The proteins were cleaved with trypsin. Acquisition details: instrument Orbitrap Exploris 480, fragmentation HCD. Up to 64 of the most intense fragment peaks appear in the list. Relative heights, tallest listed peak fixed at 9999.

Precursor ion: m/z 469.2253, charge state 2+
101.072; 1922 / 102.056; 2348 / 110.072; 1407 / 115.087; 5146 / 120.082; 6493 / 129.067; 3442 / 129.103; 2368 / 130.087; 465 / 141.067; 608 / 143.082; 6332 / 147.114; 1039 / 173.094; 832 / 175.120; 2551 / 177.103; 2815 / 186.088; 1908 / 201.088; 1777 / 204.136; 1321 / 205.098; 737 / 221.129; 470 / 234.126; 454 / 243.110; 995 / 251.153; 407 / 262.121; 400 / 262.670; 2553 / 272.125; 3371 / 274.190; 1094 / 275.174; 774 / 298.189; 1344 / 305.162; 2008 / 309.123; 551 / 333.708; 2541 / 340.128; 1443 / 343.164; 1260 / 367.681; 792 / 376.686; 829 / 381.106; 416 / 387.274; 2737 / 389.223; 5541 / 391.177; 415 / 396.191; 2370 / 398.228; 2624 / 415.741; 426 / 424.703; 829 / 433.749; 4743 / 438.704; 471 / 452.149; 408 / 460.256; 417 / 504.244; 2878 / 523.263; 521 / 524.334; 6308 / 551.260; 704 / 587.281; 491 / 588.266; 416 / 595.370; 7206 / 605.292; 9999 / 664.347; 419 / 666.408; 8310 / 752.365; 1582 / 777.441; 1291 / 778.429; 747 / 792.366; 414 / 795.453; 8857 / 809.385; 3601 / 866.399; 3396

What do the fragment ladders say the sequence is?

Precursor neutral mass is 936.436 Da (m/z 469.2253, charge state 2+).

y series, read from the C-terminus, starting from water plus a proton (19.018):
y1 147.114: +128.096 = K
y2 204.136: +57.022 = G
y3 275.174: +71.038 = A
y4 389.223: +114.049 = N
y5 504.244: +115.021 = D
y6 605.292: +101.048 = T
y7 752.365: +147.073 = F
y8 809.385: +57.020 = G
y9 866.399: +57.014 = G
How far from the last y ion to MH+? 71.04 = A

The b ladder begins at 1.007 (a proton) and is read from the N-terminus:
b ion 129.067: +128.060 = tentatively Q, or A + G, order unknown
b ion 186.088: +57.021 = G

The peptide comes out as AGGFTDNAGK, calculated mass 936.430 Da.

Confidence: 0.99
Marked peaks: 101.072 [a2] | 120.082 [imm F] | 129.067 [b2] | 129.103 [y1-18] | 130.087 [y1-17] | 147.114 [y1] | 186.088 [b3] | 204.136 [y2] | 243.110 [internal-NAG] | 262.121 [internal-GGF] | 275.174 [y3] | 367.681 [y7-18^2] | 376.686 [y7^2] | 389.223 [y4] | 396.191 [y8-18^2] | 424.703 [y9-18^2] | 504.244 [y5] | 587.281 [y6-18] | 588.266 [y6-17] | 605.292 [y6] | 752.365 [y7] | 792.366 [y8-17] | 809.385 [y8] | 866.399 [y9]
Another precursor seems to contribute: AAEAAHLVR (2+), giving 143.082 [b2] | 175.120 [y1] | 272.125 [b3] | 274.190 [y2] | 343.164 [b4] | 387.274 [y3] | 524.334 [y4] | 551.260 [b6] | 595.370 [y5] | 664.347 [b7] | 666.408 [y6] | 795.453 [y7]